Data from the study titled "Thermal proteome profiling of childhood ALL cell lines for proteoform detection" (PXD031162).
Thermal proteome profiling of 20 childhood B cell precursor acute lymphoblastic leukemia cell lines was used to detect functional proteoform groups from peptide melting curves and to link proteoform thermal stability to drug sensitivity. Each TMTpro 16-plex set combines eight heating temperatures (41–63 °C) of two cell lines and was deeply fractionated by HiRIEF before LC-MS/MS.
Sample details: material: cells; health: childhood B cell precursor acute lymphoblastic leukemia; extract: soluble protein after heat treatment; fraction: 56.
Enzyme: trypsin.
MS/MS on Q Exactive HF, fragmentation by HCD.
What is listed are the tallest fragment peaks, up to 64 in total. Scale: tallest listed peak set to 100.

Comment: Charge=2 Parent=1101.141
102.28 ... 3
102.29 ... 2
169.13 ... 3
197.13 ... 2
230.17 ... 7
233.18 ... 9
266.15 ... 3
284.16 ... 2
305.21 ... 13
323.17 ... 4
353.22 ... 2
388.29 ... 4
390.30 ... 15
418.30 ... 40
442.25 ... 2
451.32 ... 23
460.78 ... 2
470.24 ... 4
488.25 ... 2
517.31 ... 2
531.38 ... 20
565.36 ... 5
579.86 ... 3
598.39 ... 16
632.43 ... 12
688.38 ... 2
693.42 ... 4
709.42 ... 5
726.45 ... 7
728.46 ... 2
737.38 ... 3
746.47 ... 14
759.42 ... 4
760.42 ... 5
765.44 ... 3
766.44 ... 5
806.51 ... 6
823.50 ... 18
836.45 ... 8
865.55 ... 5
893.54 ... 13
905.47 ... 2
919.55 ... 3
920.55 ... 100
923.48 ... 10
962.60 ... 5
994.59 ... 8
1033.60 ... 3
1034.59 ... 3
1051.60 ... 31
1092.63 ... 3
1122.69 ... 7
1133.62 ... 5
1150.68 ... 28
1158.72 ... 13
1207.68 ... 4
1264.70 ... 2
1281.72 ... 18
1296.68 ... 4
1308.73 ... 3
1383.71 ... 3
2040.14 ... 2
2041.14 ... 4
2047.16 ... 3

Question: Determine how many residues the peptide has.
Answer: Its length is 14 residues.

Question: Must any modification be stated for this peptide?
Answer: Yes. The peptide carries the following: a TMTpro tag on the N-terminus and a TMTpro tag on K14.

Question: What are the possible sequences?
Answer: [TMTpro]-ILTNFTGVMPPQFK[TMTpro]
Reliability: 0.99
Not ruled out: none close

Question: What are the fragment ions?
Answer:
305.21,cleaved tag
323.17,int. PPQ
390.30,a1
418.30,b1
451.32,y1
470.24,int. PPQF
531.38,b2
598.39,y2
632.43,b3
709.42,y3-NH3
726.45,y3
728.46,b4-H2O
746.47,b4
823.50,y4
865.55,a5
893.54,b5
920.55,y5
994.59,b6
1033.60,b7-H2O
1034.59,b7-NH3
1051.60,b7
1092.63,precursor-NH3^2
1122.69,a8
1150.68,b8
1207.68,y8
1264.70,b9-NH3
1281.72,b9
1308.73,y9